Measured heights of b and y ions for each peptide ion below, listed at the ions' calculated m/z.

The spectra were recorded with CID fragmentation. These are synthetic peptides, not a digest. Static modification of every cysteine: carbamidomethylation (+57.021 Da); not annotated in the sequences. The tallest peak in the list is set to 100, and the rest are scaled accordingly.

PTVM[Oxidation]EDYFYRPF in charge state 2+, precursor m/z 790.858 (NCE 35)
263.139 (19) <y2>
298.176 (2) <b3>
419.240 (39) <y3>
445.212 (10) <b4>
568.756 (5) <y8(2+)>
574.254 (14) <b5>
582.303 (50) <y4>
642.274 (7) <y9(2+)>
659.792 (100) <b10(2+)>
689.281 (38) <b6>
691.808 (13) <y10(2+)>
708.319 (42) <b11(2+)>
729.372 (60) <y5>
742.332 (5) <y11(2+)>
852.344 (14) <b7>
892.435 (50) <y6>
999.413 (17) <b8>
1007.462 (43) <y7>
1136.505 (45) <y8>
1162.476 (15) <b9>
1283.540 (34) <y9>
1318.577 (44) <b10>
1382.609 (20) <y10>
1483.656 (6) <y11>

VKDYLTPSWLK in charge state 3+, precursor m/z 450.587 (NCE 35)
310.176 (7) <b5(2+)>
315.684 (89) <y5(2+)>
360.700 (67) <b6(2+)>
366.208 (19) <y6(2+)>
506.261 (1) <b4>
533.308 (2) <y4>
602.324 (5) <b10(2+)>
619.345 (12) <b5>
625.843 (1) <y10(2+)>
630.361 (100) <y5>
720.393 (29) <b6>
731.409 (7) <y6>

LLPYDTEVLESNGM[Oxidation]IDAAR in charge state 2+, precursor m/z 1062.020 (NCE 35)
317.193 (2) <y3>
432.220 (4) <y4>
545.304 (3) <y5>
692.340 (2) <y6>
749.361 (7) <y7>
818.878 (5) <y15(2+)>
832.409 (3) <b7>
863.404 (8) <y8>
931.477 (12) <b8>
948.936 (100) <y17(2+)>
950.436 (30) <y9>
1005.478 (1) <y18(2+)>
1044.561 (14) <b9>
1079.479 (19) <y10>
1173.604 (11) <b10>
1192.563 (19) <y11>
1260.636 (3) <b11>
1291.631 (9) <y12>
1374.679 (2) <b12>
1420.674 (3) <y13>
1521.721 (4) <y14>
1578.736 (2) <b14>
1636.748 (2) <y15>
1691.820 (3) <b15>
1806.847 (2) <b16>
1877.884 (1) <b17>
1948.921 (2) <b18>

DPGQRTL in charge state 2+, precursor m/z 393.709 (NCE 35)
132.102 (42) <y1>
213.087 (44) <b2>
233.150 (17) <y2>
270.108 (17) <b3>
287.669 (27) <y5(2+)>
328.162 (85) <b6(2+)>
336.195 (100) <y6(2+)>
389.251 (35) <y3>
398.167 (2) <b4>
517.309 (29) <y4>
554.268 (10) <b5>
574.331 (92) <y5>
655.316 (12) <b6>

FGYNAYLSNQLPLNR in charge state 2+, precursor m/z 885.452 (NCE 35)
289.162 (2) <y2>
402.246 (1) <y3>
482.203 (7) <b4>
499.299 (100) <y4>
553.241 (4) <b5>
612.383 (20) <y5>
716.304 (4) <b6>
740.441 (7) <y6>
783.407 (2) <y13(2+)>
811.918 (2) <y14(2+)>
829.388 (10) <b7>
854.484 (14) <y7>
916.420 (3) <b8>
941.516 (37) <y8>
1030.463 (2) <b9>
1054.600 (25) <y9>
1158.521 (11) <b10>
1217.664 (19) <y10>
1271.605 (58) <b11>
1288.701 (6) <y11>
1402.744 (2) <y12>
1481.742 (2) <b13>
1595.785 (4) <b14>

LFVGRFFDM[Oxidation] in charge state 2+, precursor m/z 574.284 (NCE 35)
166.053 (2) <y1>
261.160 (36) <b2>
281.080 (11) <y2>
360.228 (8) <b3>
417.250 (1) <b4>
428.149 (6) <y3>
434.247 (1) <b7(2+)>
444.208 (48) <y7(2+)>
491.761 (4) <b8(2+)>
517.742 (9) <y8(2+)>
720.419 (9) <b6>
731.318 (4) <y5>
788.340 (57) <y6>
867.488 (23) <b7>
887.408 (100) <y7>
982.515 (18) <b8>
1034.476 (4) <y8>

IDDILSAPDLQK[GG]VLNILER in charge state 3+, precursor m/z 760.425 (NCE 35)
229.118 (2) <b2>
304.162 (3) <y2>
344.145 (20) <b3>
417.246 (4) <y3>
428.766 (11) <y7(2+)>
457.229 (20) <b4>
530.330 (3) <y4>
549.835 (4) <y8(2+)>
570.313 (15) <b5>
613.864 (1) <y9(2+)>
644.373 (11) <y5>
657.345 (5) <b6>
670.406 (5) <y10(2+)>
712.375 (2) <b12(2+)>
728.383 (10) <b7>
776.446 (35) <y12(2+)>
811.965 (25) <y13(2+)>
818.451 (2) <b14(2+)>
855.481 (73) <y14(2+)>
856.525 (100) <y7>
875.473 (1) <b15(2+)>
912.023 (51) <y15(2+)>
932.015 (2) <b16(2+)>
940.462 (2) <b9>
968.565 (10) <y16(2+)>
988.557 (1) <b17(2+)>
1026.078 (27) <y17(2+)>
1053.546 (1) <b10>
1083.592 (7) <y18(2+)>
1098.663 (1) <y8>

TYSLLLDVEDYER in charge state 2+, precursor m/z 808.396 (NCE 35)
265.118 (4) <b2>
304.162 (4) <y2>
352.150 (4) <b3>
465.234 (4) <b4>
467.225 (12) <y3>
576.283 (2) <y9(2+)>
578.318 (15) <b5>
582.252 (30) <y4>
632.825 (2) <y10(2+)>
676.341 (9) <y11(2+)>
691.403 (21) <b6>
711.294 (44) <y5>
757.872 (2) <y12(2+)>
905.498 (12) <b8>
925.390 (100) <y7>
1034.540 (10) <b9>
1038.474 (89) <y8>
1149.567 (5) <b10>
1151.558 (29) <y9>
1264.642 (6) <y10>
1312.631 (3) <b11>
1351.674 (17) <y11>
1441.673 (6) <b12>

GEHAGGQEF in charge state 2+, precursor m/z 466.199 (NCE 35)
166.086 (47) <y1>
187.071 (3) <b2>
295.129 (10) <y2>
319.138 (5) <b7(2+)>
324.130 (4) <b3>
383.659 (57) <b8(2+)>
395.167 (4) <b4>
423.187 (2) <y3>
452.189 (4) <b5>
509.210 (3) <b6>
537.230 (2) <y5>
608.267 (3) <y6>
637.269 (43) <b7>
745.326 (2) <y7>
766.311 (100) <b8>

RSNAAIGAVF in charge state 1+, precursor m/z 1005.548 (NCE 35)
358.183 (6) <b3>
429.220 (7) <b4>
500.258 (10) <b5>
506.297 (1) <y5>
613.342 (10) <b6>
670.363 (15) <b7>
741.400 (40) <b8>
840.469 (100) <b9>

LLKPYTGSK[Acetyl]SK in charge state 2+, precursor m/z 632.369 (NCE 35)
227.175 (1) <b2>
355.270 (2) <b3>
455.237 (1) <y8(2+)>
519.285 (42) <y9(2+)>
548.304 (2) <y5>
575.827 (3) <y10(2+)>
615.386 (2) <b5>
649.352 (2) <y6>
716.434 (1) <b6>
812.415 (2) <y7>
909.468 (100) <y8>
1030.593 (1) <b9>
1037.563 (4) <y9>
1117.625 (2) <b10>

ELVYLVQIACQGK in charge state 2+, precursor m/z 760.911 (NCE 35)
243.134 (6) <b2>
332.193 (8) <y3>
342.202 (9) <b3>
492.223 (100) <y4>
505.266 (7) <b4>
563.261 (64) <y5>
590.313 (17) <y10(2+)>
618.350 (26) <b5>
639.847 (11) <y11(2+)>
676.345 (38) <y6>
696.389 (4) <y12(2+)>
717.418 (38) <b6>
804.403 (72) <y7>
845.477 (17) <b7>
903.472 (79) <y8>
958.561 (42) <b8>
1016.556 (26) <y9>
1029.598 (76) <b9>
1179.619 (37) <y10>
1189.629 (12) <b10>
1278.688 (7) <y11>
1317.687 (11) <b11>
1374.709 (12) <b12>

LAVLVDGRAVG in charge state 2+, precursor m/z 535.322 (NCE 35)
175.108 (2) <y2>
185.128 (11) <b2>
284.197 (30) <b3>
337.185 (2) <y7(2+)>
393.727 (4) <y8(2+)>
397.281 (38) <b4>
402.246 (7) <y4>
412.753 (13) <b8(2+)>
443.261 (23) <y9(2+)>
448.272 (21) <b9(2+)>
459.267 (7) <y5>
478.780 (8) <y10(2+)>
496.349 (56) <b5>
497.806 (63) <b10(2+)>
574.294 (100) <y6>
611.376 (4) <b6>
668.398 (4) <b7>
673.363 (86) <y7>
786.447 (34) <y8>
824.499 (5) <b8>
885.515 (12) <y9>
895.536 (21) <b9>
956.552 (1) <y10>

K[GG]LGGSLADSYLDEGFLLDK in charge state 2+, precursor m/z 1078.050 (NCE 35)
356.229 (17) <b2>
375.224 (11) <y3>
413.251 (12) <b3>
470.272 (10) <b4>
488.308 (21) <y4>
553.777 (1) <b10(2+)>
557.304 (12) <b5>
606.811 (1) <y10(2+)>
610.320 (2) <b11(2+)>
635.376 (10) <y5>
650.327 (1) <y11(2+)>
667.833 (1) <b12(2+)>
670.388 (26) <b6>
692.398 (36) <y6>
707.840 (1) <y12(2+)>
732.354 (2) <b13(2+)>
741.425 (32) <b7>
743.359 (4) <y13(2+)>
760.865 (4) <b14(2+)>
821.440 (75) <y7>
834.399 (4) <b15(2+)>
843.417 (1) <y15(2+)>
856.452 (55) <b8>
871.928 (2) <y16(2+)>
890.941 (5) <b16(2+)>
900.439 (3) <y17(2+)>
936.467 (57) <y8>
943.484 (19) <b9>
947.483 (5) <b17(2+)>
956.981 (5) <y18(2+)>
1004.997 (10) <b18(2+)>
1049.551 (63) <y9>
1106.548 (19) <b10>
1212.615 (34) <y10>
1219.632 (34) <b11>
1299.647 (100) <y11>
1334.659 (53) <b12>
1414.674 (76) <y12>
1463.701 (26) <b13>
1485.711 (77) <y13>
1520.723 (7) <b14>
1598.795 (29) <y14>
1667.791 (20) <b15>
1685.827 (14) <y15>
1742.848 (21) <y16>
1780.875 (18) <b16>
1799.870 (100) <y17>
1893.959 (15) <b17>
1912.954 (5) <y18>